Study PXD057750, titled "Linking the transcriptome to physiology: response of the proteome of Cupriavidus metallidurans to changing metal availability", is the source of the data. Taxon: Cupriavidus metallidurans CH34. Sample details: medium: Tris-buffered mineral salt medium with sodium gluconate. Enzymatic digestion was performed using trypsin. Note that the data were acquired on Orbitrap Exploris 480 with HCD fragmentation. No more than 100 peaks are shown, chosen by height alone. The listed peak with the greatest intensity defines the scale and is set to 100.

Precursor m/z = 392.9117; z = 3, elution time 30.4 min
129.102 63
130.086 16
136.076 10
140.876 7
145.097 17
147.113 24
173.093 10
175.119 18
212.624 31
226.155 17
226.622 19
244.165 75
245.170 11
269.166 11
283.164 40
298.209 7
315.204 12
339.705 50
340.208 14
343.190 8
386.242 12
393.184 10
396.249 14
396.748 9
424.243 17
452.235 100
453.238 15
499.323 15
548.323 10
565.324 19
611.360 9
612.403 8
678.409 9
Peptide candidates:
  RASHILIAAPK, probability 0.99
Chemical formula: C53H93N17O13 | Precursor error: -0.5 ppm | Cleavages seen: 7 of 10 | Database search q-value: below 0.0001 | Protein match: Periplasmic chaperone PpiD (ppiD, Q1LM65) | Protein's organism: Cupriavidus metallidurans
Peak assignments:
m/z 129.102: y1-H2O
m/z 130.086: y1-NH3
m/z 147.113: y1
m/z 226.155: y2-H2O
m/z 226.622: b4++
m/z 244.165: y2
m/z 245.170: y2 isotope
m/z 283.164: b5++
m/z 315.204: y3
m/z 339.705: b6++
m/z 340.208: b6++ isotope
m/z 386.242: y4
m/z 396.249: b7++
m/z 396.748: b7++ isotope
m/z 424.243: a4
m/z 452.235: b4
m/z 453.238: b4 isotope
m/z 499.323: y5
m/z 565.324: b5
m/z 612.403: y6
m/z 678.409: b6